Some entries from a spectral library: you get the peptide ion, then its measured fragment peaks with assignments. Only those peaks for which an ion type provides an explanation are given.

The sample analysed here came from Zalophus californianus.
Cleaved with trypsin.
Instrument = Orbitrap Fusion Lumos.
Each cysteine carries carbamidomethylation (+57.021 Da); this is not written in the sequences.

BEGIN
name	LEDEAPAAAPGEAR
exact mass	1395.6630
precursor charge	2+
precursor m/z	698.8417
- 175.119 / 0.08 = y1+
- 215.139 / 0.11 = a2+
- 240.134 / 0.07 = int APA
- 243.134 / 0.11 = b2+
- 246.156 / 0.08 = y2+
- 311.172 / 0.04 = int APAA
- 316.114 / 0.16 = int DEA
- 356.108 / 0.04 = int EDE-H2O
- 358.161 / 0.08 = b3+
- 374.122 / 0.04 = int EDE
- 420.222 / 0.05 = y9++
- 445.157 / 0.03 = int EDEA
- 487.204 / 0.04 = b4+
- 512.246 / 0.07 = y5-NH3+
- 529.274 / 0.31 = y5+
- 600.310 / 0.13 = y6+
- 671.354 / 0.10 = y7+
- 742.389 / 0.06 = y8+
- 839.440 / 1.00 = y9+
- 910.476 / 0.12 = y10+
- 1039.514 / 0.04 = y11+
- 1154.548 / 0.10 = y12+
END
Match confidence: 99%

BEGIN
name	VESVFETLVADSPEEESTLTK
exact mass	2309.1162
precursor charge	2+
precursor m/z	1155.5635
- 201.123 / 0.14 = a2+
- 229.118 / 0.27 = b2+
- 247.144 / 0.10 = int VF
- 248.160 / 0.15 = y2+
- 277.118 / 0.22 = int FE
- 298.140 / 0.45 = b3-H2O+
- 316.152 / 0.31 = b3+
- 356.145 / 0.16 = int PEE
- 360.156 / 0.16 = int FET-H2O
- 378.166 / 0.14 = int FET
- 397.209 / 0.17 = b4-H2O+
- 462.292 / 0.11 = y4+
- 463.219 / 0.11 = int ESVF
- 485.188 / 0.24 = int PEEE
- 549.324 / 0.31 = y5+
- 572.218 / 0.13 = int PEEES
- 678.367 / 0.20 = y6+
- 774.368 / 0.13 = b7-H2O+
- 807.406 / 0.16 = y7+
- 887.443 / 0.11 = b8-H2O+
- 1033.503 / 0.58 = y9+
- 1120.536 / 0.62 = y10+
- 1217.556 / 0.10 = y11-H2O+
- 1235.561 / 0.50 = y11+
- 1288.589 / 0.13 = y12-H2O+
- 1306.599 / 1.00 = y12+
- 1405.667 / 0.67 = y13+
- 1518.756 / 0.26 = y14+
- 1619.787 / 0.22 = y15+
- 1748.839 / 0.10 = y16+
- 1895.895 / 0.08 = y17+
END
Match confidence: 90%